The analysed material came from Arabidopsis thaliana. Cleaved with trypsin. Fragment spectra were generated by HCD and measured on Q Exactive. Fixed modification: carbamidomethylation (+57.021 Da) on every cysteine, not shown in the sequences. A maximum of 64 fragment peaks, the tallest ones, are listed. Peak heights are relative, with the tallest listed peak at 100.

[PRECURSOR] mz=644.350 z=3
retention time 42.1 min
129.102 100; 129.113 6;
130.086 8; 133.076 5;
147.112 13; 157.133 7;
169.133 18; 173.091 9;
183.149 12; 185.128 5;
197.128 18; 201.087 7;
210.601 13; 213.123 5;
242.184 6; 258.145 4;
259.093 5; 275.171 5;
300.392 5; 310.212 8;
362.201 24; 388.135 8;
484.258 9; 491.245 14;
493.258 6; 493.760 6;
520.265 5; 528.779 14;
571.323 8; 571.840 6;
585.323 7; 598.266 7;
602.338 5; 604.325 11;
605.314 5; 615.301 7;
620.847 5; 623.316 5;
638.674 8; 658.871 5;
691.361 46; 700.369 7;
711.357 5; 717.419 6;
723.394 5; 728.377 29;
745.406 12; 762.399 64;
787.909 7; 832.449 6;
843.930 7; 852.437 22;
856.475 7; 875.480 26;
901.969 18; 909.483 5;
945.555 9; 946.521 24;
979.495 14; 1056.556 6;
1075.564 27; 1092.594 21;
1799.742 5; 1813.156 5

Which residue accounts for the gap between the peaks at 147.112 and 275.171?
A difference of 128.059 is observed; it matches glutamine (Q), residue mass 128.059.

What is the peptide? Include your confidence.
- KVEEELKEALASLESQK: very strong

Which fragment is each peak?
129.102 y1-H2O
762.399 y7
691.361 y6
728.377 b6
1075.564 y10
875.480 y8
946.521 y9
362.201 y3
852.437 y15²⁺
901.969 y16²⁺
528.779 b9²⁺
491.245 y4
147.112 y1
604.325 y5
173.091 y3-NH3²⁺
484.258 b8-H2O²⁺
130.086 y1-NH3
638.674 precursor-NH3³⁺
388.135 int EEE
856.475 b7
615.301 b5
585.323 b10²⁺
787.909 y14²⁺
598.266 b5-NH3
201.087 int EA
157.133 int AL-CO
843.930 y15-NH3²⁺
493.760 b8²⁺ isotope
493.258 b8²⁺
242.184 int LK
1056.556 b9
658.871 y12²⁺
711.357 b6-NH3
620.847 b11²⁺
259.093 int EE
520.265 b9-NH3²⁺
602.338 y11²⁺
185.128 int AL
275.171 y2
723.394 y13²⁺
258.145 y2-NH3

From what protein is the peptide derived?
AT4g32260/F10M6_100 (PDE334, Q42139), residues 178 to 194 (not unique: other genes encoding it, 1).